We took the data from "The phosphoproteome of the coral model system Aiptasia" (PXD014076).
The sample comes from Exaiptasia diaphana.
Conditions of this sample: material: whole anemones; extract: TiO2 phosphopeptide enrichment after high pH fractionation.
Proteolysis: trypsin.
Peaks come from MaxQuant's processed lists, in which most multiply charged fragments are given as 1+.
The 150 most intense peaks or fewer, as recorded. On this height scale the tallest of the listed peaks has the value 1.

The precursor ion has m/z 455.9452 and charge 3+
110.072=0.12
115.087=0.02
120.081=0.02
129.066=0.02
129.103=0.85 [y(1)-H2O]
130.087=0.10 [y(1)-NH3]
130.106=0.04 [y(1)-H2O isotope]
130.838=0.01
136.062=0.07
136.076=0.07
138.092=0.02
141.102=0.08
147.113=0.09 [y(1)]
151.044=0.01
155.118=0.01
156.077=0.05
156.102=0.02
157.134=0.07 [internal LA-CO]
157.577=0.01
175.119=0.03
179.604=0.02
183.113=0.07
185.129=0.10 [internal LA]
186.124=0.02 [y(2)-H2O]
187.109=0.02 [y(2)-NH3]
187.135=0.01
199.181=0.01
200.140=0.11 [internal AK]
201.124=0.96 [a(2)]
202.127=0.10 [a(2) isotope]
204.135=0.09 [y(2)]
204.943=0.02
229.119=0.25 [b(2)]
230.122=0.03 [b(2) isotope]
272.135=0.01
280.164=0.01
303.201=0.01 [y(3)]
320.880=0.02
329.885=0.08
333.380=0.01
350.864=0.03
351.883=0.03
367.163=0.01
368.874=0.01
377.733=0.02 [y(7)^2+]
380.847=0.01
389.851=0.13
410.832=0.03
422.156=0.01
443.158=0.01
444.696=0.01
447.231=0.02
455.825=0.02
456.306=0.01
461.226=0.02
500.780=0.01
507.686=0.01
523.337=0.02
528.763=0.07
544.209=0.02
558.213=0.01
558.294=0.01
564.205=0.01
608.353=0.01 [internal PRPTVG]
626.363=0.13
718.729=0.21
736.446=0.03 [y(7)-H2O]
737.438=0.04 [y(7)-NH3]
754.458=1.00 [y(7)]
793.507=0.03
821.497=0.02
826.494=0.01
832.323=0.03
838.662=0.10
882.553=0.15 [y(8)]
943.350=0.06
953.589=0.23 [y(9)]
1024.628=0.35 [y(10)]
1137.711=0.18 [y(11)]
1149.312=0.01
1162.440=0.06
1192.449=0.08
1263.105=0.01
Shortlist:
- DLLAAKPRPTVGK: secure
Modifications: none
Chemical formula: C61H108N18O17
Monoisotopic mass: 1364.8140 Da
Precursor error: -0.2 ppm
Share of listed intensity explained: 69%
Protein match: Calponin-homology (CH) domain-containing protein (A0A913WYH0)
Termini: one end was not made by the enzyme
Residues the ladder does not order: D1-L2, P7-T10